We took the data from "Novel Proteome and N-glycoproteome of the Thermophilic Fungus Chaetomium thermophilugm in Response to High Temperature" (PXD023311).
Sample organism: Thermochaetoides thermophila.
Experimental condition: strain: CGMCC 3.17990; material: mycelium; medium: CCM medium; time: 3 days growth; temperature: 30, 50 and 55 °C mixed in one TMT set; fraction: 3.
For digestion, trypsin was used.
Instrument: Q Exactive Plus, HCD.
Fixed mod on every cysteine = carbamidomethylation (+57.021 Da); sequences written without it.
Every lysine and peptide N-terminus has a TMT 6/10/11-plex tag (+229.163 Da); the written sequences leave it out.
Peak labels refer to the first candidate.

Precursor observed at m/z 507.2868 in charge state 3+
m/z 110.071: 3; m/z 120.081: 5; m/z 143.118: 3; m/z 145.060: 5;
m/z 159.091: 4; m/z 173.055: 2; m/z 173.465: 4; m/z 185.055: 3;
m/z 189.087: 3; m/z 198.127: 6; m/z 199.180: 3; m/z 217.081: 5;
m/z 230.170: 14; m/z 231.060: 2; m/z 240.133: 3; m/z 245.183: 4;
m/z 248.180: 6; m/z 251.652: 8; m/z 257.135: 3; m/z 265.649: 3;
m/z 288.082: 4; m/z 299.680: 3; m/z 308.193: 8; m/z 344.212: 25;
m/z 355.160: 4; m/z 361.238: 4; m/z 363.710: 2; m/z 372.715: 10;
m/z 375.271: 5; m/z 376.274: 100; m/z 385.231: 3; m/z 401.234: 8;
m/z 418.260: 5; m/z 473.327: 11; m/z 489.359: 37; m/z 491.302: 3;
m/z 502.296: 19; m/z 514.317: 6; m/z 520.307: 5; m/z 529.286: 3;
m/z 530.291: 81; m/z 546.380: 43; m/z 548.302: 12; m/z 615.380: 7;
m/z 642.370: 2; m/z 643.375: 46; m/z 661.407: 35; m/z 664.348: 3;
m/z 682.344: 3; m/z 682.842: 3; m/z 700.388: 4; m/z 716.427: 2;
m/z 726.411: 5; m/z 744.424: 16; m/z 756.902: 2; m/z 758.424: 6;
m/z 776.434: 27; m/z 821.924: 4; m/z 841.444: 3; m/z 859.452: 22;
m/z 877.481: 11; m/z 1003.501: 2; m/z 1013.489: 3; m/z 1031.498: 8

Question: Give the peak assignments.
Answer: 376.274 y1 +K, 489.359 y2 +L, 245.183 y2 2+, 546.380 y3 +G, 661.407 y4 +N[+0.9840], 776.434 y5 +D, 877.481 y6 +T, 344.212 b1 +N, 530.291 b2 +W, 643.375 b3 +L, 744.424 b4 +T, 859.452 b5 +D, 1031.498 b7 +N[+0.9840]G, 758.424 y5-H2O, 726.411 b4-H2O, 841.444 b5-H2O, 1013.489 b7-H2O, 502.296 a2, 615.380 a3, 716.427 a4, 1003.501 a7, 145.060 int. N[+0.9840]G-CO, 173.055 int. N[+0.9840]G, 189.087 int. TD-CO, 217.081 int. TD, 231.060 int. DN[+0.9840], 288.082 int. DN[+0.9840]G, 159.091 imm(W), 230.170 whole tag

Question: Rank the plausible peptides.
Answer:
1. NWLTDN[+0.9840]GLK (high, 99%)

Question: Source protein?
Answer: Phosphoribosylaminoimidazole-succinocarboxamide synthase (CTHT_0064510, G0SEP7, Chaetomium thermophilum), residues 254 to 262.

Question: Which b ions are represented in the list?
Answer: b1, b2, b3, b4, b5 and b7.